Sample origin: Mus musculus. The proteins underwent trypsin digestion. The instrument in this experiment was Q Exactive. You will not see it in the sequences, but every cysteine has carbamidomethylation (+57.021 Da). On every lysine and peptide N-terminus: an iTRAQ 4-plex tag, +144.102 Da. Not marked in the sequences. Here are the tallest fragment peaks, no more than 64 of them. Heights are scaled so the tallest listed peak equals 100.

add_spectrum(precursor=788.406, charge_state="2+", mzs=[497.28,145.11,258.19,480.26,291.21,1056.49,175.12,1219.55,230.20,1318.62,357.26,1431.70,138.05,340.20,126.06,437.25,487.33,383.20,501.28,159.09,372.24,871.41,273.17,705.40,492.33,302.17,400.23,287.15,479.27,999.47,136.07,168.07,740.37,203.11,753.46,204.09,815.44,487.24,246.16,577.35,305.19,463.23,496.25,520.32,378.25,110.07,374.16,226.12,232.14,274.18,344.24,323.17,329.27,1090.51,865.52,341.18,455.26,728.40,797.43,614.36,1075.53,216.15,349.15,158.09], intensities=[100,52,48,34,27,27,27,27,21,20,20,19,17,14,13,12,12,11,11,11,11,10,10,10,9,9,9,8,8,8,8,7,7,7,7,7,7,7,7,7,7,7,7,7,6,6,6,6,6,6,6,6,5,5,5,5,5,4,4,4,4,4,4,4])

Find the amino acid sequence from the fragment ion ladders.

Given a precursor m/z of 788.406 and a charge of 2+, the neutral mass equals 1574.797 Da.

y series read C-terminus first; origin at water plus a proton (19.018):
y1 175.12: +156.10 = R
y2 246.16: +71.04 = A
y4 400.23: +154.07 = a gap, perhaps G + P
y5 497.28: +97.05 = P
y7 740.37: +243.09 = a gap, perhaps D + Q, or E + N, or G + W
y8 871.41: +131.04 = M
y9 999.47: +128.06 = Q
y10 1056.49: +57.02 = G
y11 1219.55: +163.06 = Y
y12 1318.62: +99.07 = V
From the last y ion up to MH+: 257.18 = L/I with the terminal +144.10

b series from the N-terminal end, starting value H+ (1.007):
b1 258.19: +257.18 = L/I with the terminal +144.10
b2 357.26: +99.07 = V
b3 520.32: +163.06 = Y
b4 577.35: +57.03 = G
b5 705.40: +128.05 = Q

Putting the steps together: LVYGQM[243.09 Da]P[154.07 Da]AR. This is not a full sequence. I and L are not distinguished.

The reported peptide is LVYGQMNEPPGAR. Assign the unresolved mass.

243.09 Da is NE, whose residues add up to 243.086.
154.07 Da is PG, whose residues add up to 154.074.
Its calculated mass is 1574.800 Da, and the precursor gives 1574.797.

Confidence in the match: 0.99
Peak identities: Y immonium 136.07, tag ion 145.11, y1-NH3+ 158.09, y1+ 175.12, int(PGA) 226.12, a1+ 230.20, y2+ 246.16, b1+ 258.19, int(PPGA) 323.17, a2+ 329.27, int(YGQ) 349.15, b2+ 357.26, y4-NH3+ 383.20, y4+ 400.23, y5-NH3+ 480.26, a3+ 492.33, y5+ 497.28, b3+ 520.32, b4+ 577.35, b5+ 705.40, y7+ 740.37, y8+ 871.41, y9+ 999.47, y10+ 1056.49, y11+ 1219.55, y12+ 1318.62